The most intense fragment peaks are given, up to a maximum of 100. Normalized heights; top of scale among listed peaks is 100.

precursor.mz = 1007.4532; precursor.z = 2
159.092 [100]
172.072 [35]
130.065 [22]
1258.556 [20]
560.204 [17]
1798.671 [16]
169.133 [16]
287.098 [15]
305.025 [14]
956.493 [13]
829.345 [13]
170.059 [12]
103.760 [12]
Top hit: WSNGDPVTAQDFEYAWK, 60%
Neutral mass: 2012.892 Da
Annotation:
159.092,immonium W
172.072,internal-NG
287.098,internal-NGD
560.204,b(5)
1258.556,y(10)

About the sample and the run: The sample under study is from Bacillus subtilis subsp. subtilis str. 168. The sample: strain: 168. The digest was prepared with trypsin. Acquired on Q Exactive.